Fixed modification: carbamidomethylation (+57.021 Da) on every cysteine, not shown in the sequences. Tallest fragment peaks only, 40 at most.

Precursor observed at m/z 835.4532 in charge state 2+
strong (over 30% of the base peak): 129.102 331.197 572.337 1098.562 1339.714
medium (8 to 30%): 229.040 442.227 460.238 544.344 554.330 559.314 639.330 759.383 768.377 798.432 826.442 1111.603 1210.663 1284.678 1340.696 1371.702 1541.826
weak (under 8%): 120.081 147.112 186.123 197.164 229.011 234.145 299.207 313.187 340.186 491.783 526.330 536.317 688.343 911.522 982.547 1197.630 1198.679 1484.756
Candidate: KGLSSVPEIAEVEPSK - 99%
Modifications: none; Monoisotopic mass: 1668.8934 Da; Mass error: -0.9 ppm; Matched intensity: 87%; Protein's organism: Homo sapiens
Annotation: 129.102 y1-H2O+; 147.112 y1+; 186.123 b2+; 234.145 y2+; 299.207 b3+; 313.187 y3-H2O+; 331.197 y3+; 340.186 internal PEI; 442.227 y4-H2O+; 460.238 y4+; 491.783 b10++; 544.344 a6+; 554.330 b6-H2O+; 559.314 y5+; 572.337 b6+; 639.330 internal PEIAEV; 688.343 y6+; 759.383 y7+; 798.432 b8+; 826.442 p-H2O++; 911.522 b9+; 982.547 b10+; 1098.562 y10+; 1111.603 b11+; 1197.630 y11+; 1210.663 b12+; 1284.678 y12+; 1339.714 b13+; 1371.702 y13+; 1484.756 y14+; 1541.826 y15+

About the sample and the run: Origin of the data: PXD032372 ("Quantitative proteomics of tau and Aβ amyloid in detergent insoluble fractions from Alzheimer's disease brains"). Sample origin: Homo sapiens. Conditions of this sample: material: frontal cortex; clinical group: Alzheimer's disease. Digestion of the proteins employed Lys-N. Run on Orbitrap Eclipse, fragmented with HCD.